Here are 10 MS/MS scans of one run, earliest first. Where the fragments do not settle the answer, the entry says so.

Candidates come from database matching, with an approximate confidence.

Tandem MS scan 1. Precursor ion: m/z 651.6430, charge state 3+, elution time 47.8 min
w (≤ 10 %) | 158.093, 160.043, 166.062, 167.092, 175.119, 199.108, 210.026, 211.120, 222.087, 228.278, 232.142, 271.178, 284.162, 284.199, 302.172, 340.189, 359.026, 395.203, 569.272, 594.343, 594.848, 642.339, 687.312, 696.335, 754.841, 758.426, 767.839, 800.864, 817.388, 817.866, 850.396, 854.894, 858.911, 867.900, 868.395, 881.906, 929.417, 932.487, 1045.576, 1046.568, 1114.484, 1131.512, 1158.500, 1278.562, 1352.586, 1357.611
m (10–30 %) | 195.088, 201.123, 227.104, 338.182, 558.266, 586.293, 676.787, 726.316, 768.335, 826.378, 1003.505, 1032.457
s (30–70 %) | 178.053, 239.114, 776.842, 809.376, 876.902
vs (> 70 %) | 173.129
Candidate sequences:
- SLTVTVH[+57.0215]NDNQEYYGR | highly likely, 85%
Bond coverage: 12 of 15; Observed mass: 1951.907 Da
Assignments: y1 = 175.119, y2 = 232.142, y3 = 395.203, y4 = 558.266, y5 = 687.312, y7 = 929.417, y9 = 1158.500, y10^2+ = 676.787, y11^2+ = 726.316, y12^2+ = 776.842, y13^2+ = 826.378, y14^2+ = 876.902, b2 = 201.123, b3 = 302.172, y1-NH3 = 158.093, y12-H2O^2+ = 767.839, y12-NH3^2+ = 768.335, y13-NH3^2+ = 817.866, y14-H2O^2+ = 867.900, y14-NH3^2+ = 868.395, b3-H2O = 284.162, a2 = 173.129

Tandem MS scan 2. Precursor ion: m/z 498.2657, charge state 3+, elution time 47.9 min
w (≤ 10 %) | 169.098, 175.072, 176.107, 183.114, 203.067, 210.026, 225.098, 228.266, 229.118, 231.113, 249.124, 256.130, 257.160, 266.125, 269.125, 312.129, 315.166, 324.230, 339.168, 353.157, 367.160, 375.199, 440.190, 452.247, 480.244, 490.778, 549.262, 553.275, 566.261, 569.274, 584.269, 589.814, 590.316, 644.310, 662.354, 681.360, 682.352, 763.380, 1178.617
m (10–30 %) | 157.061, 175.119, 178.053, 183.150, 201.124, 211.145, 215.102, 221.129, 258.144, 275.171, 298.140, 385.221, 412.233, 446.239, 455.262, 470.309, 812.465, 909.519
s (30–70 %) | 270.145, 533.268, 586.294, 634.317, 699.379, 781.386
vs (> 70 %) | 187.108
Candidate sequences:
- SD[-18.0106]IQSAPLLSSHQK | less likely, 35%
- S[-18.0106]DIQSAPLLSSHQK | less likely, 30%
- SDIQS[-18.0106]APLLSSHQK | less likely, 20%
The doubt is over which residue is modified.
Observed mass: 1491.775 Da
Assignments (first sequence): y2 = 275.171, y3 = 412.233, y5 = 586.294, y6 = 699.379, y7 = 812.465, y8 = 909.519, y8^2+ = 455.262, y9^2+ = 490.778, b3 = 298.140, b6 = 584.269, y2-H2O = 257.160, y2-NH3 = 258.144, y5-NH3 = 569.274, y6-NH3 = 682.352, y11-NH3 = 1178.617, y11-NH3^2+ = 589.814, b6-H2O = 566.261, a2 = 157.061, a3 = 270.145, SAP internal = 256.130, SSH internal = 312.129, PLL internal = 324.230, D[-18.0106]IQ internal = 339.168, SHQ internal = 353.157, SSHQ internal = 440.190, y11-NH3^2+ isotope = 590.316

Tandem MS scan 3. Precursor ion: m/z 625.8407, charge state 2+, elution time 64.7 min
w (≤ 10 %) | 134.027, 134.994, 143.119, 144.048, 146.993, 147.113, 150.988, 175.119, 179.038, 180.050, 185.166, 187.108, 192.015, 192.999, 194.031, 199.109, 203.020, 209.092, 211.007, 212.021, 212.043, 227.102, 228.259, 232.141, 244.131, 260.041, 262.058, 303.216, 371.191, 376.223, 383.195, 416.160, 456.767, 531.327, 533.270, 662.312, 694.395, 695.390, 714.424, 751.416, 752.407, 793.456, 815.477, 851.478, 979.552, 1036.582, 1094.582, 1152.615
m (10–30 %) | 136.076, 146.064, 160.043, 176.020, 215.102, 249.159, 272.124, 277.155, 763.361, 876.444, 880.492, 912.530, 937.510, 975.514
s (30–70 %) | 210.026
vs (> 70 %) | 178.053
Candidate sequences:
- [+57.0215]-VDVSVYLDRK | about even, 40%
Observed mass: 1249.667 Da
Assignments: y1 = 147.113, y2 = 303.216, y4 = 531.327, y5 = 694.395, y6 = 793.456, y7 = 880.492, y8 = 979.552, y9 = 1094.582, b2 = 272.124, b3 = 371.191, a2 = 244.131, Imm-Y = 136.076

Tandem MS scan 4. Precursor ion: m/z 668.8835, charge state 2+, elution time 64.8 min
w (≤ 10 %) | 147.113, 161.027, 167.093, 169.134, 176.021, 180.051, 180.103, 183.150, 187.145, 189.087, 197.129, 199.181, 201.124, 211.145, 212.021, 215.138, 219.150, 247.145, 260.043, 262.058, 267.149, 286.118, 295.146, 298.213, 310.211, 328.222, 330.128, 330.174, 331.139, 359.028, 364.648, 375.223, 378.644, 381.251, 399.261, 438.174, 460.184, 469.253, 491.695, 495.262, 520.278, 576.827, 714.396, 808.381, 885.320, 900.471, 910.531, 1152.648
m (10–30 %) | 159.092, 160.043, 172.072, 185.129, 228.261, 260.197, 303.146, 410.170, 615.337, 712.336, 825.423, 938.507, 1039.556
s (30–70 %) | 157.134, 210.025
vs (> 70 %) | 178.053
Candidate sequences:
- ALLTLINEH[+57.0215]QK | more likely than not, 70%
Observed mass: 1335.752 Da
Assignments: y1 = 147.113, y3 = 469.253, y5 = 712.336, y6 = 825.423, y7 = 938.507, y8 = 1039.556, y8^2+ = 520.278, y9 = 1152.648, y9^2+ = 576.827, b2 = 185.129, b3 = 298.213, b4 = 399.261, b4-H2O = 381.251, a2 = 157.134, LLT-H2O internal = 310.211, LLT internal = 328.222, NEH[+57.0215] internal = 438.174

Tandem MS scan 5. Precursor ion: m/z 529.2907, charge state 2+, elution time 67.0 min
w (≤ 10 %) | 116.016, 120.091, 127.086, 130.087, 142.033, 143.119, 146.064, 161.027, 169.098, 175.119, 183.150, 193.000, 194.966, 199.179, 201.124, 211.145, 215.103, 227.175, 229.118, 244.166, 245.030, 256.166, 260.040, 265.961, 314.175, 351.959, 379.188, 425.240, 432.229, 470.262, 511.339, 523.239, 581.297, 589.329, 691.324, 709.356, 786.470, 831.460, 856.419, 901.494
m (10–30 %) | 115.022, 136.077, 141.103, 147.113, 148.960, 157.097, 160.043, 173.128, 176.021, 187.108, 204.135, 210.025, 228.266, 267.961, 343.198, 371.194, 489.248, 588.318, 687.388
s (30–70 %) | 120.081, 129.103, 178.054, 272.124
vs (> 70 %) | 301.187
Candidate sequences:
- GVDVVVGM[+57.0215]PK | about even, 60%
- GVDVVVGMPK[+57.0215] | less likely, 5%
The doubt is over which residue is modified.
Observed mass: 1056.567 Da
Assignments (first sequence): y1 = 147.113, y2 = 244.166, y3 = 432.229, y4 = 489.248, y5 = 588.318, y6 = 687.388, y8 = 901.494, b2 = 157.097, b3 = 272.124, b4 = 371.194, b5 = 470.262, y1-NH3 = 130.087, a2 = 129.103, a4 = 343.198, VVG internal = 256.166, VDV internal = 314.175

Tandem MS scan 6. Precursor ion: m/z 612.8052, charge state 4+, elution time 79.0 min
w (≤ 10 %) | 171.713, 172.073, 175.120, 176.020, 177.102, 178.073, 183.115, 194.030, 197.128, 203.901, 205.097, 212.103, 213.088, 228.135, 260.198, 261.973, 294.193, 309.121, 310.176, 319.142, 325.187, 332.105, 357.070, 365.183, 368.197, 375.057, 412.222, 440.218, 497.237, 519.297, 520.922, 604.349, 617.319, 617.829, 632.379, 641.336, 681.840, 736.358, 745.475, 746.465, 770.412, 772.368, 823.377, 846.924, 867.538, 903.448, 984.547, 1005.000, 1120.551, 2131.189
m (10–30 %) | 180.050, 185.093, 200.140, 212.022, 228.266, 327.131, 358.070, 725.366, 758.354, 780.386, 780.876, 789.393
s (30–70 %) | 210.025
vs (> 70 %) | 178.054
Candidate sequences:
- DPNIGFNIQSEIH[+57.0215]REPYAYK | about even, 60%
- DPNIGFNIQSEIHRE[+57.0215]PYAYK | less likely, 10%
The doubt is over which residue is modified.
Observed mass: 2447.192 Da
Assignments (first sequence): y2 = 310.176, y5 = 641.336, y8 = 1120.551, y9^2+ = 617.319, y10^2+ = 681.840, y11^2+ = 725.366, y12^2+ = 789.393, y16^2+ = 1005.000, b2 = 213.088, b3 = 327.131, b4 = 440.218, b5 = 497.237, b7 = 758.354, y12-H2O^2+ = 780.386, y12-NH3^2+ = 780.876, b3-H2O = 309.121, a2 = 185.093, a4 = 412.222, GFN internal = 319.142, PNI internal = 325.187

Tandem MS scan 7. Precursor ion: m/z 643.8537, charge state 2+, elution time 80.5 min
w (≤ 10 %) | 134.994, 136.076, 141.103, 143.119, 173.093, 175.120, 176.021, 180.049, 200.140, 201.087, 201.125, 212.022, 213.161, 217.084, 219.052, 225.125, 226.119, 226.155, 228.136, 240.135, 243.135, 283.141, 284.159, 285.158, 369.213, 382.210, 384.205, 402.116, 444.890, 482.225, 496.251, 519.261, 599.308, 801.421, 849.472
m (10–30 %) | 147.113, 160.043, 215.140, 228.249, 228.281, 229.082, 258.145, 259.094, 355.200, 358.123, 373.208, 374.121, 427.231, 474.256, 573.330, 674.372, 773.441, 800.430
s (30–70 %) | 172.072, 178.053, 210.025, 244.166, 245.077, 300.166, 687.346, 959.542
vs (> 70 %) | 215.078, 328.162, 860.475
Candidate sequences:
- [+43.0058]-GNLVSVTVTEPK | highly likely, 85%
Bond coverage: 10 of 11; From protein: Apolipophorins (DBV15_00558, A0A4S2KSG0); Observed mass: 1285.693 Da
Assignments: y1 = 147.113, y2 = 244.166, y3 = 373.208, y4 = 474.256, y5 = 573.330, y6 = 674.372, y7 = 773.441, y8 = 860.475, y9 = 959.542, b2 = 215.078, b3 = 328.162, b4 = 427.231, y2-H2O = 226.155, y3-H2O = 355.200, b5-H2O = 496.251, a3 = 300.166, NL-CO internal = 200.140, VT internal = 201.125, LV internal = 213.161, NL internal = 228.136

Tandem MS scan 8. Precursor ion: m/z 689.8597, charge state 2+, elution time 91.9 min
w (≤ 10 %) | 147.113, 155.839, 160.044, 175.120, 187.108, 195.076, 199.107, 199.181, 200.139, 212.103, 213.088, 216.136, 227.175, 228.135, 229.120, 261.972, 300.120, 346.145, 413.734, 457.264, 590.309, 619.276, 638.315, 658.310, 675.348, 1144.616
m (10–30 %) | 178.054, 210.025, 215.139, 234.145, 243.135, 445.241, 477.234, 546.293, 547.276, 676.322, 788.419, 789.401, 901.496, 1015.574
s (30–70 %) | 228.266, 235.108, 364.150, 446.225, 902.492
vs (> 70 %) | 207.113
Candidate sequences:
- SFEILLETPN[+0.9840]SK | almost certain, 98%
Bond coverage: 9 of 11; Observed mass: 1377.705 Da
Assignments: y1 = 147.113, y2 = 234.145, y4 = 446.225, y5 = 547.276, y6 = 676.322, y7 = 789.401, y8 = 902.492, y9 = 1015.574, y10 = 1144.616, b2 = 235.108, b3 = 364.150, b4 = 477.234, b5 = 590.309, y2-H2O = 216.136, y6-H2O = 658.310, b3-H2O = 346.145, a2 = 207.113, TP internal = 199.107, IL-CO internal = 199.181, PN[+0.9840] internal = 213.088, EI-CO internal = 215.139, IL internal = 227.175, EI internal = 243.135, PN[+0.9840]S internal = 300.120, LLET internal = 457.264

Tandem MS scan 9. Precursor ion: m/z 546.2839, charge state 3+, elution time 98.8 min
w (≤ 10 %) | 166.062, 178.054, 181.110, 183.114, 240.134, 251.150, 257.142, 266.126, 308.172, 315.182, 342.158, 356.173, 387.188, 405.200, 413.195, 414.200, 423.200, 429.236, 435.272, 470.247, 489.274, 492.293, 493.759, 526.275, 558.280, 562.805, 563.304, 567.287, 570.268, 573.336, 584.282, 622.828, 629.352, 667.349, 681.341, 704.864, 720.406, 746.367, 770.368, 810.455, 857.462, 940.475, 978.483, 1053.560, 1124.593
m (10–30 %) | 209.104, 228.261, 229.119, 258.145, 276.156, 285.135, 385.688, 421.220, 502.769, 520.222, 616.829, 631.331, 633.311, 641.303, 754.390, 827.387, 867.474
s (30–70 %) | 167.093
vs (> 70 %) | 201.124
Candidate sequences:
- DLFHALIH[+57.0215]LDEEK | less likely, 35%
- DLFH[+57.0215]ALIHLDEEK | less likely, 25%
The doubt is over which residue is modified.
Observed mass: 1635.830 Da
Assignments (first sequence): y2 = 276.156, y3 = 405.200, y4 = 520.222, y5 = 633.311, y6 = 827.387, y6^2+ = 414.200, y7 = 940.475, y8 = 1053.560, y9 = 1124.593, y9^2+ = 562.805, y10^2+ = 631.331, y11^2+ = 704.864, y11^3+ = 470.247, b2 = 229.119, b5 = 584.282, b7 = 810.455, b8^2+ = 502.769, b10^2+ = 616.829, b11^2+ = 681.341, y2-H2O = 258.145, y3-H2O = 387.188, y10-NH3^2+ = 622.828, b8-H2O^2+ = 493.759, a2 = 201.124, HA-CO internal = 181.110, HA internal = 209.104, FH-CO internal = 257.142, FH internal = 285.135, IH[+57.0215] internal = 308.172, FHA internal = 356.173, H[+57.0215]LD internal = 423.200, HALI internal = 435.272, ALIH[+57.0215] internal = 492.293, y9^2+ isotope = 563.304

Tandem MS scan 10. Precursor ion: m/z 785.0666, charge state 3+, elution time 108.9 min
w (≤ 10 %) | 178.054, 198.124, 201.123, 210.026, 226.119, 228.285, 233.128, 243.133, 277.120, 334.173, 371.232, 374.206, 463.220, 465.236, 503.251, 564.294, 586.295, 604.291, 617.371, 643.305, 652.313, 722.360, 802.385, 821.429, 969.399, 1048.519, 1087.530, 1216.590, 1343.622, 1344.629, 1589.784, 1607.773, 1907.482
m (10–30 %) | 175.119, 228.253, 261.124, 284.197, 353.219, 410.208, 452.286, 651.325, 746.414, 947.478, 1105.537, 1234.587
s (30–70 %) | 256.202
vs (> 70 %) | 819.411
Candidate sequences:
- [+57.0215]-IISVFEPYLEGTQPASNFQR | more likely than not, 75%
Observed mass: 2352.178 Da
Assignments: y1 = 175.119, y4 = 564.294, y5 = 651.325, y6 = 722.360, y7 = 819.411, y7^2+ = 410.208, y8 = 947.478, y9 = 1048.519, y10 = 1105.537, y11 = 1234.587, y14 = 1607.773, b2 = 284.197, b3 = 371.232, b5 = 617.371, b6 = 746.414, y7-NH3 = 802.385, y8-H2O^2+ = 465.236, y10-H2O = 1087.530, y11-H2O = 1216.590, y14-H2O = 1589.784, b3-H2O = 353.219, b4-H2O = 452.286, a2 = 256.202, QP-CO internal = 198.124, IS internal = 201.123, QP internal = 226.119, PY-CO internal = 233.128, LE internal = 243.133, PY internal = 261.124, FE internal = 277.120, PYL internal = 374.206, SVFE internal = 463.220, EPYL internal = 503.251

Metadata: The specimen is from Temnothorax nylanderi. The study asks how the cestode Anomotaenia brevis changes its ant intermediate host Temnothorax nylanderi, which lives longer and changes behaviour and colour when infected. Haemolymph proteomes of infected ants and uninfected ants were compared to find parasite-secreted proteins and shifts in host proteins. Protein digestion was performed with trypsin. Note that the data were acquired on Q Exactive HF with HCD fragmentation.